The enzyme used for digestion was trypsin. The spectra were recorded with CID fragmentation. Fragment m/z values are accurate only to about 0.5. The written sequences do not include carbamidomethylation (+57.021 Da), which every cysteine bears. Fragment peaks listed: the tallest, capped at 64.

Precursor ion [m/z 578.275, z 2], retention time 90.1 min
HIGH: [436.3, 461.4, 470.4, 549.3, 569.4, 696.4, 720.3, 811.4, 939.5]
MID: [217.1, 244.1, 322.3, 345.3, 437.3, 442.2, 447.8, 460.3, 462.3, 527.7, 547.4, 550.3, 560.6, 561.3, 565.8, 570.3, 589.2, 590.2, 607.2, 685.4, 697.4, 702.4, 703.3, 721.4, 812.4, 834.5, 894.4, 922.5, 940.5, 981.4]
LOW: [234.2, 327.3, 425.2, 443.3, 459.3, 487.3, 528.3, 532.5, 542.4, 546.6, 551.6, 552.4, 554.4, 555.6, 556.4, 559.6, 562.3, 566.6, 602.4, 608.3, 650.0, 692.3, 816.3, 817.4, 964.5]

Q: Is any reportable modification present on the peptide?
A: No, nothing to report.

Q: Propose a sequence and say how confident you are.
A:
1. TDQDFINFR (near certain, 99%)

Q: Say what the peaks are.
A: b2 at 217.1; y2 at 322.3; b3-H2O at 327.3; b3 at 345.3; y3 at 436.3; y3 isotope at 437.3; b4-H2O at 442.2; b4 at 460.3; y7-H2O++ at 461.4; y7++ at 470.4; y4 at 549.3; y4 isotope at 550.3; precursor-H2O++ at 569.4; b5-H2O at 589.2; b5 at 607.2; b5 isotope at 608.3; a6 at 692.3; y5 at 696.4; y5 isotope at 697.4; b6-H2O at 702.4; b6 at 720.3; b6 isotope at 721.4; y6 at 811.4; y6 isotope at 812.4; b7-H2O at 816.3; b7-NH3 at 817.4; b7 at 834.5; y7-NH3 at 922.5; y7 at 939.5; y7 isotope at 940.5; b8-NH3 at 964.5; b8 at 981.4

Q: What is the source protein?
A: NIPSNAP domain-containing protein (A0A8W8KDJ5), residues 157 to 165 (shared; other genes: 3).